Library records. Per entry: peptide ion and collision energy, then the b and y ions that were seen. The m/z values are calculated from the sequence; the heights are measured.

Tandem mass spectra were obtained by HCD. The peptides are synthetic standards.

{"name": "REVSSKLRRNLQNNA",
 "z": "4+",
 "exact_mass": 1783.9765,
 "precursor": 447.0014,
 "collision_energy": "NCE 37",
 "mz_values": [204.098, 286.151, 371.560, 385.219, 409.574, 447.269, 472.251, 478.785, 489.955, 527.969, 556.836, 559.283, 565.984, 613.857, 657.373, 670.399, 687.378],
 "intensity_values": [1, 36, 2, 17, 8, 12, 5, 2, 38, 100, 2, 4, 33, 4, 4, 4, 2],
 "annotation": ["y(2)", "b(2)", "b(9) 3+", "b(3)", "y(10) 3+", "b(11) 3+", "b(4)", "b(8) 2+", "b(12) 3+", "b(13) 3+", "b(9) 2+", "y(5)", "b(14) 3+", "y(10) 2+", "y(11) 2+", "b(11) 2+", "b(6)"]}

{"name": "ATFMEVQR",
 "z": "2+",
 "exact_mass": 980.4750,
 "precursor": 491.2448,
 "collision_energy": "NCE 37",
 "mz_values": [173.092, 175.119, 303.178, 320.160, 402.246, 531.289, 662.329, 809.397, 910.445],
 "intensity_values": [17, 37, 12, 2, 40, 83, 100, 65, 4],
 "annotation": ["b(2)", "y(1)", "y(2)", "b(3)", "y(3)", "y(4)", "y(5)", "y(6)", "y(7)"]}

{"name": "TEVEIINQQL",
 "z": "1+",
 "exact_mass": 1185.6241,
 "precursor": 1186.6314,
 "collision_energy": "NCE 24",
 "mz_values": [231.098, 260.160, 330.166, 388.219, 459.209, 502.262, 572.293, 615.346, 685.377, 728.430, 799.420, 857.473, 927.478, 956.541, 1055.537],
 "intensity_values": [2, 13, 4, 15, 29, 72, 90, 58, 80, 22, 41, 13, 100, 10, 85],
 "annotation": ["b(2)", "y(2)", "b(3)", "y(3)", "b(4)", "y(4)", "b(5)", "y(5)", "b(6)", "y(6)", "b(7)", "y(7)", "b(8)", "y(8)", "b(9)"]}

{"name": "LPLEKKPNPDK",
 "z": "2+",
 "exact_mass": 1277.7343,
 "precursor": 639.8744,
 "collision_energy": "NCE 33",
 "mz_values": [147.113, 211.144, 262.140, 324.228, 359.193, 413.743, 453.271, 473.235, 478.264, 534.806, 566.822, 570.288, 581.366, 583.332, 698.383, 709.461, 826.478, 920.556, 955.521, 1068.605, 1132.636, 1165.658],
 "intensity_values": [6, 21, 2, 4, 16, 1, 8, 2, 2, 11, 12, 21, 5, 100, 13, 5, 13, 4, 17, 17, 2, 4],
 "annotation": ["y(1)", "b(2)", "y(2)", "b(3)", "y(3)", "y(7) 2+", "b(4)", "y(4)", "y(8) 2+", "y(9) 2+", "b(10) 2+", "y(5)", "b(5)", "y(10) 2+", "y(6)", "b(6)", "y(7)", "b(8)", "y(8)", "y(9)", "b(10)", "y(10)"]}

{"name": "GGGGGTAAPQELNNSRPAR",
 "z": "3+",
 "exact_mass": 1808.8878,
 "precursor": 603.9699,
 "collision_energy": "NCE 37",
 "mz_values": [115.050, 172.072, 175.119, 229.093, 286.115, 343.209, 464.260, 528.781, 592.810, 641.337, 676.855, 712.374, 762.898, 791.408, 814.428, 819.919, 848.430],
 "intensity_values": [4, 4, 5, 3, 2, 8, 7, 4, 6, 100, 37, 30, 11, 9, 1, 4, 3],
 "annotation": ["b(2)", "b(3)", "y(1)", "b(4)", "b(5)", "y(3)", "y(8) 2+", "y(9) 2+", "y(10) 2+", "y(11) 2+", "y(12) 2+", "y(13) 2+", "y(14) 2+", "y(15) 2+", "y(7)", "y(16) 2+", "y(17) 2+"]}